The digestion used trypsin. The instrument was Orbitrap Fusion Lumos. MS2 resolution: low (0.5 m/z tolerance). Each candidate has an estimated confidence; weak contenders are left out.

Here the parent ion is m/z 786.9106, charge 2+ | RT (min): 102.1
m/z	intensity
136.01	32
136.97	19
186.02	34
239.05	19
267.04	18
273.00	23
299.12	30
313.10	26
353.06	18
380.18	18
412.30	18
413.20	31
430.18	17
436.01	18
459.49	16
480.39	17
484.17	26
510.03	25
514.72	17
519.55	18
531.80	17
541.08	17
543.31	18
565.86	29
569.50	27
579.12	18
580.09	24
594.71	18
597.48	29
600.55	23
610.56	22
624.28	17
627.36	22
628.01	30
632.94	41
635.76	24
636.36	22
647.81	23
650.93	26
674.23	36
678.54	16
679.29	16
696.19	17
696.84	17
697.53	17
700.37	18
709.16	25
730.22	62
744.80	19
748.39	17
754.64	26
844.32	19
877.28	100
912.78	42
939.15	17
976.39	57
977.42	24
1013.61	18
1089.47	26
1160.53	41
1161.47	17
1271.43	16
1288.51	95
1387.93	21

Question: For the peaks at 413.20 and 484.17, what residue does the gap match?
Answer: A residue mass of 71.04, that of alanine (A), matches the observed gap of 70.97.

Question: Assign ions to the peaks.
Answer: 186.02 b_2, 267.04 b_3-H2O, 413.20 b_4, 430.18 y_4, 484.17 b_5, 679.29 b_7-NH3, 696.19 b_7, 730.22 y_7, 877.28 y_8, 976.39 y_9, 977.42 y_9+i, 1089.47 y_10, 1160.53 y_11, 1161.47 y_11+i, 1288.51 y_12

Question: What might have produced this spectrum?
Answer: NAVQALVFGENSPAR, 99%